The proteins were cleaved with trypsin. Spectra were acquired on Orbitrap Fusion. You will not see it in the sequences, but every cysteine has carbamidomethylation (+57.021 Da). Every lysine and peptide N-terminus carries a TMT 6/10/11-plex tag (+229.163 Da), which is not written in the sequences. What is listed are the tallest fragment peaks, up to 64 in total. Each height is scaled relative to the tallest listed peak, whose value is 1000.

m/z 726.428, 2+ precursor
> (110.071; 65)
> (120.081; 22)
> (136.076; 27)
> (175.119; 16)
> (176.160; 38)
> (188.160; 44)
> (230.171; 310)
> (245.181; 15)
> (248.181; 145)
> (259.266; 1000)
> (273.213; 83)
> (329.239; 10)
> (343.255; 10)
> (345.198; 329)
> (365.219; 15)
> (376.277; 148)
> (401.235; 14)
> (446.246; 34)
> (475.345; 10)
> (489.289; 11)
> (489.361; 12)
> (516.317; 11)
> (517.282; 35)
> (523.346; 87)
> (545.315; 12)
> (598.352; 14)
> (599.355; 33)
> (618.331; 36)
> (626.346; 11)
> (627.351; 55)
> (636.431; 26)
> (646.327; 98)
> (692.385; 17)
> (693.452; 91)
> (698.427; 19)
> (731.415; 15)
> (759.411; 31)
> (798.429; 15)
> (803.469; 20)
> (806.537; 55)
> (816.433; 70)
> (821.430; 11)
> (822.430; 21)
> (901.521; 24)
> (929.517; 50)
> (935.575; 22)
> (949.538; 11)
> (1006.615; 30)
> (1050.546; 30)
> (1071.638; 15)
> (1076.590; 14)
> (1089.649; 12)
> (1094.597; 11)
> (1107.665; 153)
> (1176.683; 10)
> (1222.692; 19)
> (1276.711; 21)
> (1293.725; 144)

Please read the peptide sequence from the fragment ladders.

Neutral precursor mass: 1450.841 Da, from m/z 726.428 at charge 2+.

The y-ion series, read from the C-terminus, with a start of 19.018 (water plus a proton):
y1 376.277: +357.259 = K(+229.16)
y2 523.346: +147.069 = F
y3 636.431: +113.085 = L/I
y4 693.452: +57.021 = G
y5 806.537: +113.085 = L/I
y6 935.575: +129.038 = E
y7 1006.615: +71.040 = A
y8 1107.665: +101.050 = T
How far from the last y ion to MH+? 344.18 = maybe D, after taking off the terminal +229.16

b series from the N-terminal end, starting value H+ (1.007):
b1 345.198: +344.191 = maybe D, after taking off the terminal +229.16
b2 446.246: +101.048 = T
b3 517.282: +71.036 = A
b4 646.327: +129.045 = E
b5 759.411: +113.084 = L/I
b6 816.433: +57.022 = G
b7 929.517: +113.084 = L/I
b8 1076.590: +147.073 = F
Whole peptide (MH+, less water) minus the last b ion: 357.25 = K(+229.16)

Together the steps give (344.191 Da)TAELGLFK, with each open stretch written as its mass. I and L are not distinguished.

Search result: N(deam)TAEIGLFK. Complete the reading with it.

(tmt)-N(deam) accounts for the 344.191 gap (calc. 344.190).
The whole peptide comes to 1450.844 Da, against 1450.841 measured.

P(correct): 99%
Interpreted peaks: 120.081 immonium F, 230.171 tag ion, 345.198 b(1)+, 376.277 y(1)+, 446.246 b(2)+, 489.289 a(3)+, 517.282 b(3)+, 523.346 y(2)+, 618.331 a(4)+, 636.431 y(3)+, 646.327 b(4)+, 693.452 y(4)+, 731.415 a(5)+, 759.411 b(5)+, 798.429 b(6)-H2O+, 806.537 y(5)+, 816.433 b(6)+, 901.521 a(7)+, 929.517 b(7)+, 935.575 y(6)+, 1006.615 y(7)+, 1076.590 b(8)+, 1089.649 y(8)-H2O+, 1107.665 y(8)+